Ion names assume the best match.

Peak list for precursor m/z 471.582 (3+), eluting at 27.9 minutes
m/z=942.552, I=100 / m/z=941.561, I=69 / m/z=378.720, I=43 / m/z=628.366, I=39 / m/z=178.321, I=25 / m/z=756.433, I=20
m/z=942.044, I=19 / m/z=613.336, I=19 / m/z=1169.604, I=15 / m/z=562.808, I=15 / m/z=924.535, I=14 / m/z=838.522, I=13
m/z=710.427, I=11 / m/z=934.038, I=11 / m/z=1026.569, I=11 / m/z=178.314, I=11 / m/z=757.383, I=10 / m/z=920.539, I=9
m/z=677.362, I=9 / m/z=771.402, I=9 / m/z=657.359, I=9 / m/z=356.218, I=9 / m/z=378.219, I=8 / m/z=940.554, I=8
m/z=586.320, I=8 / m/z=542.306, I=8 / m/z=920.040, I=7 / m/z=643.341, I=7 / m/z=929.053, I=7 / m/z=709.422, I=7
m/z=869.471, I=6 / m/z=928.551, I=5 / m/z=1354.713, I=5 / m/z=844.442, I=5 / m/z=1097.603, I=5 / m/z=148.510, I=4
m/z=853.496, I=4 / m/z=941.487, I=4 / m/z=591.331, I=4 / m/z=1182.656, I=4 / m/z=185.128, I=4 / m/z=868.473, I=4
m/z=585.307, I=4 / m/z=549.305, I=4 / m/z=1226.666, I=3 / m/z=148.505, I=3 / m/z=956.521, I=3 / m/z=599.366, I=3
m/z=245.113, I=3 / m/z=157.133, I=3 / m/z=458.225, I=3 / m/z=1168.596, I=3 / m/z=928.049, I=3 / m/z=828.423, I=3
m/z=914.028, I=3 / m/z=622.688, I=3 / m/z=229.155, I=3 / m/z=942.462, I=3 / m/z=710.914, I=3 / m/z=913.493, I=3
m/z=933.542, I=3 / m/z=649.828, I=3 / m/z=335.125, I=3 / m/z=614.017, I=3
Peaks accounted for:
844.442: y7
657.359: z5
771.402: z6 +N
828.423: z7 +G
956.521: z8 +K
1168.596: z10 +DP
458.225: c4
586.320: c5 +K
643.341: c6 +G
757.383: c7 +N
913.493: c8 +R
1026.569: c9 +I
1097.603: c10 +A
549.305: c10(2+)
613.336: c11(2+) +Q
1169.604: z10+1
585.307: c5-1
Hits:
  VEDPKGNRIAQW | 99%
Intensity explained: 18%
Bonds covered: 9 of 11
Source protein: Alpha-2-macroglobulin (A2M, Q7SIH1)
Protein's organism: Bos taurus

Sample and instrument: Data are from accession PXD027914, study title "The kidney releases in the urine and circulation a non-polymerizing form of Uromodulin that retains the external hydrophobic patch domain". Taxon: Homo sapiens. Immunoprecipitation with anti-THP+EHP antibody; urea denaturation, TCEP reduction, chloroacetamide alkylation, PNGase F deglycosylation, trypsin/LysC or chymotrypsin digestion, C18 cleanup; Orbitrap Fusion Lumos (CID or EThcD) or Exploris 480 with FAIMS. Conditions of this sample: method: Orbitrap Fusion Lumos, chymotrypsin digest, EThcD. Enzyme used for proteolysis: chymotrypsin. Ion dissociation was performed by EThcD.